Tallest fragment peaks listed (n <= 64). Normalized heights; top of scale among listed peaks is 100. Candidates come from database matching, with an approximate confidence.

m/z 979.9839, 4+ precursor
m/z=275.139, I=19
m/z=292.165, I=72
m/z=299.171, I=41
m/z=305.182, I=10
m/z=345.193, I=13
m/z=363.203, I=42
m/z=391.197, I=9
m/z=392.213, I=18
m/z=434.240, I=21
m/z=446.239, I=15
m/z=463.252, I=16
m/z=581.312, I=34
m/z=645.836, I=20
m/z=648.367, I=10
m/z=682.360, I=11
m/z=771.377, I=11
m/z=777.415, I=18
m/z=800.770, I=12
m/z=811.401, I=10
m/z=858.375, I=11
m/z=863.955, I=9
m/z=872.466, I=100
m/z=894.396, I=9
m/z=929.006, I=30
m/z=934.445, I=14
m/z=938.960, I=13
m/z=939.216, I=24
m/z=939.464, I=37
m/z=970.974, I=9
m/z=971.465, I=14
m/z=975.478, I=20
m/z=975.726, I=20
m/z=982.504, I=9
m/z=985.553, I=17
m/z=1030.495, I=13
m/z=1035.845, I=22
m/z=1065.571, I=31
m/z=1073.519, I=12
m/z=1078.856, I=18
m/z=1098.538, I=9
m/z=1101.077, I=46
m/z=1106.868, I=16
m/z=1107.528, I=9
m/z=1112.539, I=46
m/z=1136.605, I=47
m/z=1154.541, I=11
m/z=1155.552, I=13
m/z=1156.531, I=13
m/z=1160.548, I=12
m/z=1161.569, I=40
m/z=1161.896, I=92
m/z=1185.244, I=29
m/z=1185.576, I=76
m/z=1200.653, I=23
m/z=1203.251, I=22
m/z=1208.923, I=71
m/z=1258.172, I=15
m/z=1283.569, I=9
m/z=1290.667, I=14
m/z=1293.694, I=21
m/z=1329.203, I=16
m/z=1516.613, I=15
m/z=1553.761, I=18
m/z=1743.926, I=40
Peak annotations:
- b2-NH3, 275.139
- b2, 292.165
- y3, 305.182
- b3-H2O, 345.193
- b3, 363.203
- internal AAFT, 391.197
- y4, 392.213
- b4, 434.240
- y5, 463.252
- b5, 581.312
- y12^2, 645.836
- y7, 648.367
- b6, 682.360
- y8, 777.415
- y22^3, 800.770
- b7, 811.401
- b15^2, 858.375
- y16-NH3^2, 863.955
- y16^2, 872.466
- y17^2, 929.006
- precursor-NH3^4, 975.478
- precursor-NH3^4 isotope, 975.726
- y27^3, 982.504
- y18^2, 985.553
- y28^3, 1035.845
- y19^2, 1065.571
- y29^3, 1078.856
- y20^2, 1101.077
- y30^3, 1112.539
- y21^2, 1136.605
- y31^3, 1161.569
- y31^3 isotope, 1161.896
- y32^3, 1185.244
- y32^3 isotope, 1185.576
- y22^2, 1200.653
- y33^3, 1208.923
- y23^2, 1258.172
- y12, 1290.667
- y24^2, 1293.694
- y25^2, 1329.203
- b13, 1516.613
- y16, 1743.926
Likeliest peptide: YKAAFTEC[Carbamidomethyl]C[Carbamidomethyl]QAADKAAC[Carbamidomethyl]LLPKLDELRDEGKASSAK at M+1 (good)
Mods: carbamidomethylation on C8, carbamidomethylation on C9 and carbamidomethylation on C17 | Calculated monoisotopic mass: 3914.8965 Da | Matched intensity: 78% | Cleavages seen: 23 of 34 | Source protein: Albumin (ALB, P02768) | Protein's organism: Homo sapiens

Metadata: Organism: Homo sapiens. The sample: strain: primary adipose-derived stem cells; medium: StemPro E8 serum- and albumin-free medium; time: 24 h preconditioning; method: nanoUPLC C18 reversed phase, Q Exactive Plus, positive mode, label-free. The digestion used trypsin. Ion dissociation was performed by HCD.